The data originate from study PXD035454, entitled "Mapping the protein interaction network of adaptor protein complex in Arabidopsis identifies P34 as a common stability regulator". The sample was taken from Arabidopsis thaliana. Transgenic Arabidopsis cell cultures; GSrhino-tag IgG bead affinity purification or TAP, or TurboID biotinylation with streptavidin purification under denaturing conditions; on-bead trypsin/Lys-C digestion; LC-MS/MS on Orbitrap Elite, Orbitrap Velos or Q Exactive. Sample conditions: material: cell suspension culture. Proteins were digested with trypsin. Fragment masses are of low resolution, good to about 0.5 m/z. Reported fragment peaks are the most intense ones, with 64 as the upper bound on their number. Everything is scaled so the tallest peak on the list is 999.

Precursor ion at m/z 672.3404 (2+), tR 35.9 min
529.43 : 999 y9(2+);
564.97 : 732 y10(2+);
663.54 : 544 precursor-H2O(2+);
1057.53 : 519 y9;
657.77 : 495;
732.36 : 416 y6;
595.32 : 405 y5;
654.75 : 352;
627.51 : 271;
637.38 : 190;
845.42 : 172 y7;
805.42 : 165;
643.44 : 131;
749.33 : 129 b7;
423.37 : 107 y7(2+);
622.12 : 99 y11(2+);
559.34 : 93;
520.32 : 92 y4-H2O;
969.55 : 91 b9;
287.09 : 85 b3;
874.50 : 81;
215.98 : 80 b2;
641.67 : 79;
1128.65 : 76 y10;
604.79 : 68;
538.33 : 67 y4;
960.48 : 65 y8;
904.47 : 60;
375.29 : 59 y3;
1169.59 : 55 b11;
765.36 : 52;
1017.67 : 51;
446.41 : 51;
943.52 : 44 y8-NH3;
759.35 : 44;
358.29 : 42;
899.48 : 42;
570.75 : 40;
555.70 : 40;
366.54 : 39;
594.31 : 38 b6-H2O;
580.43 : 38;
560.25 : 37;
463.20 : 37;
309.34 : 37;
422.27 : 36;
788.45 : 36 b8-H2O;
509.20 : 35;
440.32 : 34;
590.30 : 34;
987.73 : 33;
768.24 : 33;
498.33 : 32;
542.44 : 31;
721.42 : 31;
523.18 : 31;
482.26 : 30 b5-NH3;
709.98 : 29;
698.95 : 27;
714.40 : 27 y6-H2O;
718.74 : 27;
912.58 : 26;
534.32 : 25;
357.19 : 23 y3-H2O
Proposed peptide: TNAPDLHGYTVR (very high, 99%)
Chemical formula: C58H90N18O19
Theoretical neutral mass: 1342.6630 Da
Mass error: +2.4 ppm
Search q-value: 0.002
Neutral mass: 1342.666 Da
Cleavage: one end was not made by the enzyme
Order not fixed by the main ion series: T10-V11